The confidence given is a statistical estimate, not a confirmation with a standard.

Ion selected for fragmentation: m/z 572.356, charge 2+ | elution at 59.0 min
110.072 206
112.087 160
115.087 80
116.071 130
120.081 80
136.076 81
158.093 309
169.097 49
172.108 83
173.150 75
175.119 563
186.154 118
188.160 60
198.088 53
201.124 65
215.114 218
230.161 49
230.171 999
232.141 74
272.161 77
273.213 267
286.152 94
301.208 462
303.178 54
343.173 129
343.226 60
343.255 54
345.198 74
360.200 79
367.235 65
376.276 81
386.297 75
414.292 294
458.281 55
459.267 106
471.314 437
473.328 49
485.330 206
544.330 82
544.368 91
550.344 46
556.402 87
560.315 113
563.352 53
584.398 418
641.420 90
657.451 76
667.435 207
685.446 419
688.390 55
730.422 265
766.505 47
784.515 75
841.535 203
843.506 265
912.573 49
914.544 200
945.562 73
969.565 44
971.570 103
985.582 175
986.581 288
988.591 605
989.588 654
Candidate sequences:
1. [TMT6plex]-ALGLTVGAGR (99%)
PTMs: a TMT 6/10/11-plex tag on the N-terminus; Elemental formula: C47[13C]4H91N14[15N]O14; Intensity explained: 62%; Backbone bonds with an ion: 9 of 9; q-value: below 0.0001; From protein: Supporter of activation of yellow protein (e(y)3, Q9VWF2); Residues whose order the peaks leave open: none
Peak labels:
110.072 206 none
112.087 160 Imm-R-NH3
115.087 80 none
116.071 130 none
120.081 80 none
136.076 81 none
158.093 309 y1-NH3
169.097 49 none
172.108 83 none
173.150 75 none
175.119 563 y1
186.154 118 none
188.160 60 none
198.088 53 none
201.124 65 internal TV
215.114 218 y2-NH3
230.161 49 none
230.171 999 tag ion
232.141 74 y2
272.161 77 internal GLT
273.213 267 a1
286.152 94 y3-NH3
301.208 462 b1
303.178 54 y3
343.173 129 y4-NH3
343.226 60 none
343.255 54 none
345.198 74 none
360.200 79 y4
367.235 65 none
376.276 81 none
386.297 75 a2
414.292 294 b2
458.281 55 none
459.267 106 y5
471.314 437 b3
473.328 49 none
485.330 206 none
544.330 82 none
544.368 91 none
550.344 46 none
556.402 87 a4
560.315 113 y6
563.352 53 p-H2O++
584.398 418 b4
641.420 90 none
657.451 76 a5
667.435 207 b5-H2O
685.446 419 b5
688.390 55 none
730.422 265 y8
766.505 47 b6-H2O
784.515 75 b6
841.535 203 b7
843.506 265 y9
912.573 49 b8
914.544 200 none
945.562 73 none
969.565 44 none
971.570 103 none
985.582 175 none
986.581 288 none
988.591 605 none
989.588 654 none

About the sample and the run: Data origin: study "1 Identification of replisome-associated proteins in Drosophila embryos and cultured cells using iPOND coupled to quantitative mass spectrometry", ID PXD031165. Source organism: Drosophila melanogaster. The sample: extract: iPOND streptavidin pull-down of EdU-labelled nascent chromatin; multiplexed conditions: EdU pulse and thymidine chase replicates. enzyme=trypsin. Ion dissociation was performed by HCD.